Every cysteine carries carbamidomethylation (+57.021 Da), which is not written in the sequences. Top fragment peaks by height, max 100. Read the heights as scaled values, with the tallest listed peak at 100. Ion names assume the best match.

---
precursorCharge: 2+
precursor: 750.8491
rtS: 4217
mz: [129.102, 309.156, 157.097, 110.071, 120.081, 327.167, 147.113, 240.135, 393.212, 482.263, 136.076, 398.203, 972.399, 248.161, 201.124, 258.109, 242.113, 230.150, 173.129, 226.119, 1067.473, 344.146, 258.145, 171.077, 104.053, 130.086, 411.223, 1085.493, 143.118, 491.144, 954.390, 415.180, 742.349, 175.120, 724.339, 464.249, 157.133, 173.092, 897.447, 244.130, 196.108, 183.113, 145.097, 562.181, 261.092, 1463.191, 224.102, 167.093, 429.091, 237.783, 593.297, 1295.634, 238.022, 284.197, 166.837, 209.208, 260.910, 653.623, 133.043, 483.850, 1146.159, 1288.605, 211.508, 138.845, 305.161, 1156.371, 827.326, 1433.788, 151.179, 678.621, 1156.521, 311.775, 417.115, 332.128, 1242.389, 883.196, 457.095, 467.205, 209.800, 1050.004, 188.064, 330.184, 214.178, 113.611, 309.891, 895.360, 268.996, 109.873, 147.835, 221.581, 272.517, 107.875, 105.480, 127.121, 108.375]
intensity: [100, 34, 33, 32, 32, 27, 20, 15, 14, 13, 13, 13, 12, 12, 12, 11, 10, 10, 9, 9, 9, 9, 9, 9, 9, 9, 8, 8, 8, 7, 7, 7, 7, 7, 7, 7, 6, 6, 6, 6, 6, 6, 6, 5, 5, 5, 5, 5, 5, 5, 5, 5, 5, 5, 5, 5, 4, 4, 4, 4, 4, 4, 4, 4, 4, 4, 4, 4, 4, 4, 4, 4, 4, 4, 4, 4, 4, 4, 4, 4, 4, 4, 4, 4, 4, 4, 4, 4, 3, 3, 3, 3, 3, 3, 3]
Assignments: 104.053 [imm. M], 129.102 [a(1)], 130.086 [y(1)-NH3], 136.076 [imm. Y], 145.097 [int. TA-CO], 147.113 [y(1)], 157.097 [b(1)], 173.092 [int. TA], 226.119 [b(2)-H2O], 230.150 [y(2)-H2O], 244.130 [b(2)], 248.161 [y(2)], 261.092 [int. ME], 327.167 [b(3)-H2O], 332.128 [int. MEA], 344.146 [int. IDD], 393.212 [y(3)-H2O], 398.203 [b(4)-H2O], 411.223 [y(3)], 464.249 [y(4)-H2O], 482.263 [y(4)], 491.144 [int. DDME], 593.297 [y(5)-H2O], 724.339 [y(6)-H2O], 742.349 [y(6)], 954.390 [y(8)-H2O], 972.399 [y(8)], 1067.473 [y(9)-H2O], 1085.493 [y(9)], 1156.521 [y(10)]
Best candidate: [+43.0058]-ISTAIDDMEAYTK - 0.99
Modifications: carbamylation on the N-terminus; Intensity explained: 49%; Bond coverage: 10 of 12; Source protein: Deoxynucleoside triphosphate triphosphohydrolase SAMHD1 (SAMHD1, Q9Y3Z3); Organism: Homo sapiens; Stretches of unproven order: M8-E9

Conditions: Source species: Homo sapiens. Protein cleavage by trypsin. Dissociation method: HCD.